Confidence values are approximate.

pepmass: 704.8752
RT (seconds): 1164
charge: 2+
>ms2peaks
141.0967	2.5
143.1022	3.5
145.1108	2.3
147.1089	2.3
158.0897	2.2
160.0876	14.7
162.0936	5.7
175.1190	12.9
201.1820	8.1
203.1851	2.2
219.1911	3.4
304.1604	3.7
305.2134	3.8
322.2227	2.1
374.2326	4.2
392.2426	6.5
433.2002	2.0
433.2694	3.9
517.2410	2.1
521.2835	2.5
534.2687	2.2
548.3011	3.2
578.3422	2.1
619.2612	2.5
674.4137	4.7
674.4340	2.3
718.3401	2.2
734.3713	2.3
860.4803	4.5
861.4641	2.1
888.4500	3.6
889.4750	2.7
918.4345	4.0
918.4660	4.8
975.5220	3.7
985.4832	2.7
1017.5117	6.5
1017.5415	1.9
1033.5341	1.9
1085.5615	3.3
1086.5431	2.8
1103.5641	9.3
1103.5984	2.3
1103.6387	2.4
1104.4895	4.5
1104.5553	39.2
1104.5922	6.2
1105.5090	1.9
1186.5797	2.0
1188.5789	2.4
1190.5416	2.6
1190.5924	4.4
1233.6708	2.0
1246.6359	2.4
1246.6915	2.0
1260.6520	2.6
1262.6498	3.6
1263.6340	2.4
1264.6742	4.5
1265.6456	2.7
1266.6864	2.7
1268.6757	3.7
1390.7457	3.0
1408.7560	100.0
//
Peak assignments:
y1: 175.1190
y2: 304.1604
y3: 433.2002
y5: 619.2612
y6: 718.3401
y8: 918.4660
y9: 1017.5117
b1: 392.2426
b3: 578.3422
y1-NH3: 158.0897
precursor: 1408.7560
tag ion: 305.2134
ID: (itraq8)-SVSLVGEEER (90%)
Monoisotopic mass: 1407.7512 Da
Error: -10.9 ppm
Intensity explained: 41%
Cleavages seen: 8 of 9
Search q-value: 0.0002
Measured neutral mass: 1407.736 Da

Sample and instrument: Source species: Mus musculus. Digest: trypsin. Measurements were performed with TripleTOF 5600 as the instrument.